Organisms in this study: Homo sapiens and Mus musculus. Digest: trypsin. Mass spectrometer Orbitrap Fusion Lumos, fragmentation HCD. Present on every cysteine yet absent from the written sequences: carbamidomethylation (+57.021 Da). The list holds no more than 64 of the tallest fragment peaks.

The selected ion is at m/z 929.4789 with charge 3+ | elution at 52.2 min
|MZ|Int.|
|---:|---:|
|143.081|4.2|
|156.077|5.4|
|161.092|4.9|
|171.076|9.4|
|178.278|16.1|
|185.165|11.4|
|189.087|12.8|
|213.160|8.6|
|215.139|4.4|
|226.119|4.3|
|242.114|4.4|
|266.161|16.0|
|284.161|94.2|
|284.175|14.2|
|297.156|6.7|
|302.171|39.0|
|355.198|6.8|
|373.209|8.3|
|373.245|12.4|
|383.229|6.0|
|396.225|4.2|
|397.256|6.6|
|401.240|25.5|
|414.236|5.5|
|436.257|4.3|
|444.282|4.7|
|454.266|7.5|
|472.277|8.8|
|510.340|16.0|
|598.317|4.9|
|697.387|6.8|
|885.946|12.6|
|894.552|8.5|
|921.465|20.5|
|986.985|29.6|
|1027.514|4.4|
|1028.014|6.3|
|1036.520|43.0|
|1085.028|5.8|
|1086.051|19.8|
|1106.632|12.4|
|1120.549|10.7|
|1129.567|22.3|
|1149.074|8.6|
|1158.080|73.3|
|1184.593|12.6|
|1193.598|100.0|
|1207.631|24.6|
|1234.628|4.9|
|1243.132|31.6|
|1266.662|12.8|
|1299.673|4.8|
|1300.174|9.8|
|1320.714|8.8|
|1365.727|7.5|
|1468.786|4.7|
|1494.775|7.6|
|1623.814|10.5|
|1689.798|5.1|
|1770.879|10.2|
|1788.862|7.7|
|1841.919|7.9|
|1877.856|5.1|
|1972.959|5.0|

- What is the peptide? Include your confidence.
  STLVAGSVVMAFEEVCPDRIDLIHK
Match confidence: 0.99

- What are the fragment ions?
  [(284.175, "y2"), (397.256, "y3"), (510.340, "y4"), (894.552, "y7"), (1106.632, "y9"), (1266.662, "y10"), (1365.727, "y11"), (1494.775, "y12"), (1623.814, "y13"), (1770.879, "y14"), (885.946, "y14(2+)"), (1841.919, "y15"), (921.465, "y15(2+)"), (1972.959, "y16"), (986.985, "y16(2+)"), (1036.520, "y17(2+)"), (1086.051, "y18(2+)"), (1129.567, "y19(2+)"), (1158.080, "y20(2+)"), (1193.598, "y21(2+)"), (1243.132, "y22(2+)"), (1299.673, "y23(2+)"), (189.087, "b2"), (302.171, "b3"), (401.240, "b4"), (472.277, "b5"), (266.161, "y2-18"), (1027.514, "y17-18(2+)"), (1028.014, "y17-17(2+)"), (1149.074, "y20-18(2+)"), (1184.593, "y21-18(2+)"), (1234.628, "y22-17(2+)"), (171.076, "b2-18"), (284.161, "b3-18"), (383.229, "b4-18"), (454.266, "b5-18"), (598.317, "b7-18"), (697.387, "b8-18"), (161.092, "a2"), (373.245, "a4"), (444.282, "a5"), (185.165, "internal-LV-28"), (213.160, "internal-LV"), (215.139, "internal-TL"), (1300.174, "y23(2+) M+1")]

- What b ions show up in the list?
  b2, b3, b4 and b5.

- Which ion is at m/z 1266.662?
  That's y10 at m/z 1266.662, in other words the last 10 residues (CPDRIDLIHK), charge 1+.